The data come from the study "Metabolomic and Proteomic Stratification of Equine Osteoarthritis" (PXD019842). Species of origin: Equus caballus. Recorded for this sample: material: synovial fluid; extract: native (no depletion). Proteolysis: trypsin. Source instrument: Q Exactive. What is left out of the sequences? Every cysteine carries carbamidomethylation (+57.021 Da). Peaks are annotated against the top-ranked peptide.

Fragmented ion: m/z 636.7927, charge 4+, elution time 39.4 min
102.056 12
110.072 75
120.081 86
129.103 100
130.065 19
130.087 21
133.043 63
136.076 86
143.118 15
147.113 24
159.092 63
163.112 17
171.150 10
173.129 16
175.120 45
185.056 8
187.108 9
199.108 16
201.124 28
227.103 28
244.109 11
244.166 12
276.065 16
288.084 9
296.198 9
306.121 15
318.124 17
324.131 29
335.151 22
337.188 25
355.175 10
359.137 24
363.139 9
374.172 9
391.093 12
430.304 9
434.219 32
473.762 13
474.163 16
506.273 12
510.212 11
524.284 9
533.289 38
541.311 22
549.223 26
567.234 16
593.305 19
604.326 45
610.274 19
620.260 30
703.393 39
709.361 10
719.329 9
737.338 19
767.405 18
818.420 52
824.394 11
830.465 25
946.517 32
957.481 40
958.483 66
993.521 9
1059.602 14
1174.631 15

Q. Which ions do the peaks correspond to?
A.
* 175.120 = y1
* 335.151 = y2
* 434.219 = y3
* 533.289 = y4
* 604.326 = y5
* 703.393 = y6
* 818.420 = y7
* 946.517 = y8
* 473.762 = y8^2
* 1059.602 = y9
* 1174.631 = y10
* 824.394 = y14^2
* 324.131 = b3
* 510.212 = b4
* 567.234 = b5
* 737.338 = b7
* 318.124 = y2-17
* 306.121 = b3-18
* 549.223 = b5-18
* 620.260 = b6-18
* 719.329 = b7-18
* 102.056 = a1
* 244.109 = internal WG
* 276.065 = internal CD
* 288.084 = internal DDG
* 359.137 = internal DGW
* 391.093 = internal CDD
* 474.163 = internal DDGW
* 110.072 = immonium H
* 133.043 = immonium C(cam)
* 159.092 = immonium W

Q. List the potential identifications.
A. EGHWGAVCDDGWDIKDVAVVCR
Match probability: 0.99